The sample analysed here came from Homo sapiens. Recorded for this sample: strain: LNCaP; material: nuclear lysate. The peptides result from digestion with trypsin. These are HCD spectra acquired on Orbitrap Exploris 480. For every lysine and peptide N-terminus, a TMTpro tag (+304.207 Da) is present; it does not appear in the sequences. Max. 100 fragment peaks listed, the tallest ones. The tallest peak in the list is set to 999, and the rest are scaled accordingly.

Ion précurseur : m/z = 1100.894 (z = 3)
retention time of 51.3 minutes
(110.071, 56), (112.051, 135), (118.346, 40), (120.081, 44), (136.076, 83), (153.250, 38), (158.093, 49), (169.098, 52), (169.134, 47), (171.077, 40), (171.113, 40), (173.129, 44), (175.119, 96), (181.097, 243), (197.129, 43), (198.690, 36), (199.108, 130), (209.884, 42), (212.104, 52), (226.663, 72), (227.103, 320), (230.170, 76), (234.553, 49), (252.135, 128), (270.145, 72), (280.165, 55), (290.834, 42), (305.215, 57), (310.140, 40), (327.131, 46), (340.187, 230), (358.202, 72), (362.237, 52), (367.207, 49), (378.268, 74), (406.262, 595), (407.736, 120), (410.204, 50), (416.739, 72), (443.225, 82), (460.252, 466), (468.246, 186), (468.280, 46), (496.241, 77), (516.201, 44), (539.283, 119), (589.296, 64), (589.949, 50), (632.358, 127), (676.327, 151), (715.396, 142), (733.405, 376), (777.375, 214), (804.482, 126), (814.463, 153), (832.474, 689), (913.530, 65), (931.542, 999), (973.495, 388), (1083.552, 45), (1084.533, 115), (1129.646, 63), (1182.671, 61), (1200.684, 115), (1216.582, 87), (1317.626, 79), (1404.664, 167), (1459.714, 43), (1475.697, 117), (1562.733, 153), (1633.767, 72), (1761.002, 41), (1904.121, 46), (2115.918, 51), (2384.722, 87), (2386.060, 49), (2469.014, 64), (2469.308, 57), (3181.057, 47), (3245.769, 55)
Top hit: TPETVVPTAPELQASASTDQPVTSEPTSR
Estimated probability: 0.99
PTMs: only the fixed ones
Elemental formula: C134[13C]7H231N35[15N]2O53
Calculated mass: 3299.6693 Da
Matched intensity: 79%
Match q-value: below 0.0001
From protein: Mediator of DNA damage checkpoint protein 1 (MDC1, Q14676)
Position in protein: 1485-1513
Organism: Homo sapiens
Measured neutral mass: 3299.660 Da
Order taken from the database: P2-E3, P7-T8, P10-Q13, D19-Q20, P21-V22, P26-S28
Fragment ions:
  158.093 y1-NH3+
  169.098 internal AP
  169.134 internal VP-CO
  171.113 internal PT-CO
  175.119 y1+
  181.097 internal PT-H2O
  197.129 internal VP
  199.108 internal PT
  227.103 internal PE
  252.135 internal PTA-H2O
  270.145 internal PTA
  305.215 intact tag
  340.187 internal PEL
  378.268 a1+
  406.262 b1+
  443.225 y4-NH3+
  460.252 y4+
  468.246 internal PELQ
  496.241 internal PTAPE
  539.283 internal PELQA
  589.296 y5+
  632.358 b3+
  676.327 y6+
  715.396 b4-H2O+
  733.405 b4+
  777.375 y7+
  804.482 a5+
  814.463 b5-H2O+
  832.474 b5+
  913.530 b6-H2O+
  931.542 b6+
  973.495 y9+
  1083.552 y10-H2O+
  1084.533 y10-NH3+
  1129.646 b8+
  1182.671 b9-H2O+
  1200.684 b9+
  1216.582 y11+
  1317.626 y12+
  1404.664 y13+
  1475.697 y14+
  1562.733 y15+
  1633.767 y16+